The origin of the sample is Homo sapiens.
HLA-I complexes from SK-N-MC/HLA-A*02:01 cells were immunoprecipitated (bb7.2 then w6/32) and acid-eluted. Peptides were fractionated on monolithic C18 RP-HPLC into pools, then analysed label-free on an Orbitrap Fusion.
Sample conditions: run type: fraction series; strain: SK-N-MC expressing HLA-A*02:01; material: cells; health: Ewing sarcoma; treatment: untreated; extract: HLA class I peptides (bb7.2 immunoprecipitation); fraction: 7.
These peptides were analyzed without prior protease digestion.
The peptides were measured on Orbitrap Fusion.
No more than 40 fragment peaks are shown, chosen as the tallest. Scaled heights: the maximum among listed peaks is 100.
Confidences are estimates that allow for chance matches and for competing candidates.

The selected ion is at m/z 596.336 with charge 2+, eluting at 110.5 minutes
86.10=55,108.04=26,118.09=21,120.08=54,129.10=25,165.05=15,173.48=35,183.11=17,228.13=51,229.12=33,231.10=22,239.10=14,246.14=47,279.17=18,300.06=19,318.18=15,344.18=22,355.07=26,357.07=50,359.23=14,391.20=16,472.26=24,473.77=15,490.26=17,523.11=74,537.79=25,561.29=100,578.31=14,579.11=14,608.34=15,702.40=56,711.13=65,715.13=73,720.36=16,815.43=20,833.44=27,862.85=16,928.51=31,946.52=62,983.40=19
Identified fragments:
118.09 → y(1)+ +V
246.14 → y(2)+ +Q
359.23 → y(3)+ +I
702.40 → y(6)+ +TEL
391.20 → b(4)+
490.26 → b(5)+ +V
720.36 → b(7)+ +TE
833.44 → b(8)+ +L
946.52 → b(9)+ +I
228.13 → y(2)-H2O+
229.12 → y(2)-NH3+
472.26 → b(5)-H2O+
815.43 → b(8)-H2O+
928.51 → b(9)-H2O+
129.10 → a(2)+
231.10 → internal TE
344.18 → internal TEL
86.10 → L/I immonium
120.08 → F immonium
Leading candidate: GVFSVTELIQV (prob. 99%)
Modifications: none
Elemental formula: C55H90N12O17
Monoisotopic mass: 1190.6547 Da
Bonds covered: 6 of 10
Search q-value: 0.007
From protein: Nuclear factor 1 C-type (NFIC, P08651)
Protein positions: 224-234
Observed mass: 1190.657 Da
Stretches of unproven order: G1-S4, T6-E7